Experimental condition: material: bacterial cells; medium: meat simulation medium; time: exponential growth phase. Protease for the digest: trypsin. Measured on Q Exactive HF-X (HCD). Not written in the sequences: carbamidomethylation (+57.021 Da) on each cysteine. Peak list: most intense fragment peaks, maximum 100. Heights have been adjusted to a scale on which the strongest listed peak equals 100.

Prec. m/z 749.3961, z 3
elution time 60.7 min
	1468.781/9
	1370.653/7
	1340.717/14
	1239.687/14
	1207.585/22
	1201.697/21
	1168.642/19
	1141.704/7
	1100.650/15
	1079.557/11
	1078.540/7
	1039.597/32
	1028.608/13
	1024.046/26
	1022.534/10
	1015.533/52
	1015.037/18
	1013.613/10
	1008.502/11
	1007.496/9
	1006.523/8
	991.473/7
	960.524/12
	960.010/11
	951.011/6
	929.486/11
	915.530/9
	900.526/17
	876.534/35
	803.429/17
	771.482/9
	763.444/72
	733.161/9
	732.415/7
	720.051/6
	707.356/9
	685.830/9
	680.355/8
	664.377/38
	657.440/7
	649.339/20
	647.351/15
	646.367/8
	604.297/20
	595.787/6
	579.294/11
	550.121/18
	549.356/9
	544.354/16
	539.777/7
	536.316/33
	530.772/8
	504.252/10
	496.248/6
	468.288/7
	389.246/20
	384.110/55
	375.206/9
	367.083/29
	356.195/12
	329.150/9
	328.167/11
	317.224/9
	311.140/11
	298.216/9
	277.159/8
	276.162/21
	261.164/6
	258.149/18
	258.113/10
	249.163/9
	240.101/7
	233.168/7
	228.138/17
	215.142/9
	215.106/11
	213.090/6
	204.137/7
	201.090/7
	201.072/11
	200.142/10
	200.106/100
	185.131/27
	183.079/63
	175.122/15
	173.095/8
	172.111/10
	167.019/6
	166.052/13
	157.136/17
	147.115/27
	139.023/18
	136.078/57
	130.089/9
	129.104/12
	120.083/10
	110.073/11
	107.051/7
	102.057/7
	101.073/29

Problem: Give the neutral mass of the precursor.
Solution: The expression (m/z − 1.00728) × 3 evaluates to 2245.166 Da.

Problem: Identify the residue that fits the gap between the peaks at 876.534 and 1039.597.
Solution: It works out to 163.063, which fits tyrosine (Y) (residue mass 163.063).

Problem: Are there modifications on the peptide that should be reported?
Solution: No reportable modification.

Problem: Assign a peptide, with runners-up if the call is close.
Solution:
  AQQEALHQTAEYLVQFIEK | 99%

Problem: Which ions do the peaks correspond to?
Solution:
147.115,y1
276.162,y2
389.246,y3
536.316,y4
664.377,y5
763.444,y6
876.534,y7
1039.597,y8
1168.642,y9
1239.687,y10
1340.717,y11
1468.781,y12
803.429,y13++
960.010,y16++
1024.046,y17++
200.106,b2
328.167,b3
1007.496,b9
504.252,b9++
1078.540,b10
539.777,b10++
1207.585,b11
604.297,b11++
1370.653,b12
685.830,b12++
929.486,b16++
129.104,y1-H2O
130.089,y1-NH3
258.149,y2-H2O
646.367,y5-H2O
647.351,y5-NH3
951.011,y16-H2O++
1015.037,y17-H2O++
1015.533,y17-NH3++
1079.557,y18-NH3++
183.079,b2-NH3
311.140,b3-NH3
530.772,b10-H2O++
595.787,b11-NH3++
172.111,a2
157.136,internal AL-CO
173.095,internal TA
185.131,internal AL
200.142,internal VQ-CO
201.090,internal EA
228.138,internal VQ
233.168,internal FI-CO
240.101,internal QE-H2O
249.163,internal YL-CO
258.113,internal QE
261.164,internal FI
277.159,internal YL
329.150,internal QEA
375.206,internal VQF
101.073,immonium Q
102.057,immonium E
110.073,immonium H
120.083,immonium F
136.078,immonium Y
1008.502,b9 13C

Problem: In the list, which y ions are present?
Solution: y1, y2, y3, y4, y5, y6, y7, y8, y9, y10, y11, y12, y13, y16 and y17.